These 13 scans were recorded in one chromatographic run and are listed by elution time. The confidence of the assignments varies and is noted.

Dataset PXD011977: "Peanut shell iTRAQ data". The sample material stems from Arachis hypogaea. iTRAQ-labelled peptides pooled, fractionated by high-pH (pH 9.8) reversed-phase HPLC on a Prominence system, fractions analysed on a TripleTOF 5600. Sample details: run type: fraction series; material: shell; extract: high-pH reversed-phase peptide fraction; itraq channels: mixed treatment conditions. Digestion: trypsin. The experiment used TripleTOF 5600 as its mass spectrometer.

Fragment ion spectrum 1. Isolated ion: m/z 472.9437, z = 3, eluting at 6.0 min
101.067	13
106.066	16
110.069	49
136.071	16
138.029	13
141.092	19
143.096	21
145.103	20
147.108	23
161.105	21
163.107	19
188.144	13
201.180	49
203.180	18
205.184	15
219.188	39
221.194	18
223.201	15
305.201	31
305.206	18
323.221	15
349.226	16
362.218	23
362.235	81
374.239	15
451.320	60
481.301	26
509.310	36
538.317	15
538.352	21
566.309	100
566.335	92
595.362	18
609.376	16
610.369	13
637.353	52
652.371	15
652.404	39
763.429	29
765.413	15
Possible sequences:
1. (itraq8)-GFGAQGGSK(itraq8) [98%]
Peak labels: 451.320 is y1+, 538.352 is y2+, 595.362 is y3+, 652.404 is y4+, 362.235 is b1+, 509.310 is b2+, 566.335 is b3+, 637.353 is b4+, 765.413 is b5+, 763.429 is y5-NH3+, 481.301 is a2+

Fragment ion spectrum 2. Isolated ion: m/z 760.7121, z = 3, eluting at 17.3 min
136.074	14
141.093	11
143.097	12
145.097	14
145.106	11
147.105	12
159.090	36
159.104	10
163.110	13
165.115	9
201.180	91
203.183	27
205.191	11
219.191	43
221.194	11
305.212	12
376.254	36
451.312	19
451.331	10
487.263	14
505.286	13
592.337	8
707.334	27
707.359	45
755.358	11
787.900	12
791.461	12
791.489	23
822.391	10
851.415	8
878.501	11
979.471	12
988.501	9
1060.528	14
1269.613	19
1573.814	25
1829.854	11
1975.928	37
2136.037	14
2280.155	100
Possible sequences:
1. (itraq8)-AESDFRDNYSPGWK(itraq8) [99%]
Peak labels: 451.312 is y1+, 791.461 is y4+, 878.501 is y5+, 1573.814 is y10+, 376.254 is b1+, 505.286 is b2+, 707.359 is b4+, 822.391 is b12++, 1829.854 is b13+, 2280.155 is parent+, 136.074 is imm Y, 159.090 is imm W, 305.212 is whole tag

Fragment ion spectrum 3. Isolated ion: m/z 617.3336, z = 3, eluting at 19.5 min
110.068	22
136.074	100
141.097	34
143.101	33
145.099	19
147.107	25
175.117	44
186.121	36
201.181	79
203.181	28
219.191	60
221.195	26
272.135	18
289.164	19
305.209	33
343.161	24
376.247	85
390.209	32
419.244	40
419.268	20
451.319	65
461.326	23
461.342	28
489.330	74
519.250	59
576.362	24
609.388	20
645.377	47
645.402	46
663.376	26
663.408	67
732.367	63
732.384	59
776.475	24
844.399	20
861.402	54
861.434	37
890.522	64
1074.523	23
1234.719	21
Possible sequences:
1. (itraq8)-AISSRARWSMPQR [80%]
Peak labels: 175.117 is y1+, 376.247 is b1+, 489.330 is b2+, 576.362 is b3+, 890.522 is b6+, 645.377 is b4-H2O+, 305.209 is whole tag

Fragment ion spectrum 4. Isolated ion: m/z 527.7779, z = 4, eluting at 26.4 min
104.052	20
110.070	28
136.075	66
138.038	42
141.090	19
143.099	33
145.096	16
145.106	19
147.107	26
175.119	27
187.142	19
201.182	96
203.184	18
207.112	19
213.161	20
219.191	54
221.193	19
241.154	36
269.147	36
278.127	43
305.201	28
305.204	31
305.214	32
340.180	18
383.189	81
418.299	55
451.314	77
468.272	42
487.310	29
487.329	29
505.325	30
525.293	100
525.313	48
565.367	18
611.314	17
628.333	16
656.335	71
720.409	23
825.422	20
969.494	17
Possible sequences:
1. (itraq8)-LSFSDDMESNLNK(itraq8) [90%]
Peak labels: 451.314 is y1+, 565.367 is y2+, 418.299 is b1+, 505.325 is b2+, 969.494 is b6+, 487.310 is b2-H2O+, 104.052 is imm M, 305.214 is whole tag

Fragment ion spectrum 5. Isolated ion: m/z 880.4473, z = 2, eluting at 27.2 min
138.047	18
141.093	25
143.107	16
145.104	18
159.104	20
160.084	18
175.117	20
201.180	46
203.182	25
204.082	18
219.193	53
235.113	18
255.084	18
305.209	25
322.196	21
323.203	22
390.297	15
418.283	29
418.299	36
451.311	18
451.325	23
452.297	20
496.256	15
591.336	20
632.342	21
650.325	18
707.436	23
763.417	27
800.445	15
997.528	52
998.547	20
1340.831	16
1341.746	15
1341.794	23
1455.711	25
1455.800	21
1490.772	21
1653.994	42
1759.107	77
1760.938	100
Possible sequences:
1. (itraq8)-TDEIPHIVNDFR [30%]
Peak labels: 175.117 is y1+, 650.325 is b3+, 763.417 is b4+, 997.528 is b6+

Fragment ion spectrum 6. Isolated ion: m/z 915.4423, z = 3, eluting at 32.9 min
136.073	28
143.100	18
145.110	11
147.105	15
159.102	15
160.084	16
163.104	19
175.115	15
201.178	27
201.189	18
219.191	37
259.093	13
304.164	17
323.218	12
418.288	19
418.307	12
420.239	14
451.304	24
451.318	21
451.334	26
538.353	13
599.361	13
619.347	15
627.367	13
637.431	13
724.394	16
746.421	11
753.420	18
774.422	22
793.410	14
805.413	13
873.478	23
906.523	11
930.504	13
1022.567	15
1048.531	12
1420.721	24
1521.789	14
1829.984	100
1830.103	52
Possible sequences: no peptide assigned

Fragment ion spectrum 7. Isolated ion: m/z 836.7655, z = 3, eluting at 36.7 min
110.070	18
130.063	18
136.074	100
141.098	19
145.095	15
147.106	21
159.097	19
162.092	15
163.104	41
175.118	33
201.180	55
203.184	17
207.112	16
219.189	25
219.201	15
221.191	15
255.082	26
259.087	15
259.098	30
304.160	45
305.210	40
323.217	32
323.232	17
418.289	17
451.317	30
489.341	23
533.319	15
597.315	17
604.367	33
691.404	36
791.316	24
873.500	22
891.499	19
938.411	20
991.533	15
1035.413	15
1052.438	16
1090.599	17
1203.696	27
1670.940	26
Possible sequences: not identified

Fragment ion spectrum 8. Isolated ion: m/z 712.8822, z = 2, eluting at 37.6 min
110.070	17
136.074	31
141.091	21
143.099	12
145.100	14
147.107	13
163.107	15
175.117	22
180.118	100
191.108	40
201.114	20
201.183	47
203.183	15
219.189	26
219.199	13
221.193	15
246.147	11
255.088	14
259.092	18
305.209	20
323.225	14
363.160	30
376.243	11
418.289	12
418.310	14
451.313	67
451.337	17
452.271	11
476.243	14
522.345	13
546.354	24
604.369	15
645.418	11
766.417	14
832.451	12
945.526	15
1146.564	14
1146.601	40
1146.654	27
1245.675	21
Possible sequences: unassigned

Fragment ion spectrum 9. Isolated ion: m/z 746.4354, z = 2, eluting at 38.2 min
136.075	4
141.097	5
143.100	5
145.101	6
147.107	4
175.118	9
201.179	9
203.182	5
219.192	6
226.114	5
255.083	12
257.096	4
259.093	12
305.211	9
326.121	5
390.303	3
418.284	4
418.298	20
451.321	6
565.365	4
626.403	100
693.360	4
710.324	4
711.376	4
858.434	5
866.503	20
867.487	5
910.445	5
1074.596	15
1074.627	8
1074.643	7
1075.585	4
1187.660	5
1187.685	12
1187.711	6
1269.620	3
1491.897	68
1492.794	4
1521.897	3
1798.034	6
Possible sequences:
1. (itraq8)-IFSVDPQILR [90%]
Peak labels: 175.118 is y1+, 626.403 is y5+, 1074.596 is y9+, 418.298 is b1+, 565.365 is b2+, 866.503 is b5+, 1187.660 is b8-NH3+, 390.303 is a1+, 1491.897 is parent+, 305.211 is whole tag

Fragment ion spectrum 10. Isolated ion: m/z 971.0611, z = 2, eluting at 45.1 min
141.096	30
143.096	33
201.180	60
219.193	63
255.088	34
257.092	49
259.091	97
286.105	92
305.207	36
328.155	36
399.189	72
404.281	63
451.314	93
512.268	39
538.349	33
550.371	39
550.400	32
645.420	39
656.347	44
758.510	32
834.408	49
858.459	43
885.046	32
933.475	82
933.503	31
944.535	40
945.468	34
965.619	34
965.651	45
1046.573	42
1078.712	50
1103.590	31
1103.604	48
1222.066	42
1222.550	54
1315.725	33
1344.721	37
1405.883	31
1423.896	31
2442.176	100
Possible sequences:
1. (itraq8)-VIQLIYNAGDVK(itraq8) [90%]
Peak labels: 451.314 is y1+, 404.281 is b1+, 645.420 is b3+, 758.510 is b4+

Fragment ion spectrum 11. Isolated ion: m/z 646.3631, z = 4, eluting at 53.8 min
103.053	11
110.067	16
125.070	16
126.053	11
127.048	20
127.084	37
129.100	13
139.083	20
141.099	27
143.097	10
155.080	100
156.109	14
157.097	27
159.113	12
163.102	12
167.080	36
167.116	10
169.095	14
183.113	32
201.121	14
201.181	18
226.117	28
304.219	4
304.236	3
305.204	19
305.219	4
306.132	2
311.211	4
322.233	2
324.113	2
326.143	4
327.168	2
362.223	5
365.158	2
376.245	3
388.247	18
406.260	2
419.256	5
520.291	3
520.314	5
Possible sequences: none found

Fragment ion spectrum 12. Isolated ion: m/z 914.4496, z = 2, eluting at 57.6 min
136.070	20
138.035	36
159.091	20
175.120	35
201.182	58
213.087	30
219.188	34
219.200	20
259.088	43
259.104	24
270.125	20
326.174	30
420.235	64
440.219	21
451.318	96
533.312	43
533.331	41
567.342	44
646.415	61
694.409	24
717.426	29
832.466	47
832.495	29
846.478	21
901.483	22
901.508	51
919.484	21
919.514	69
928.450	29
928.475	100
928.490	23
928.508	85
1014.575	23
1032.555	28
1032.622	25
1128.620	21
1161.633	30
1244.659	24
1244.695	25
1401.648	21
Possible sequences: unassigned

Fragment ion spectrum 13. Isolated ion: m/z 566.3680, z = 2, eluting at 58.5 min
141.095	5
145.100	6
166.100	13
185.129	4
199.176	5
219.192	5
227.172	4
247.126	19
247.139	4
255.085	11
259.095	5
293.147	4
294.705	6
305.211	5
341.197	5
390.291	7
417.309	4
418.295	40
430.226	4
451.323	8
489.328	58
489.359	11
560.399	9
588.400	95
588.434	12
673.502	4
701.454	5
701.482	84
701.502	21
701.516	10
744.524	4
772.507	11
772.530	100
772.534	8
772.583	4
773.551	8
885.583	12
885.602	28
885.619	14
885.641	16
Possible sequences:
1. (itraq8)-IAVLALLD [80%]
Peak labels: 247.126 is y2+, 418.295 is b1+, 489.328 is b2+, 588.400 is b3+, 701.482 is b4+, 772.530 is b5+, 885.602 is b6+, 560.399 is a3+, 744.524 is a5+, 185.129 is int. LA, 227.172 is int. LL, 305.211 is whole tag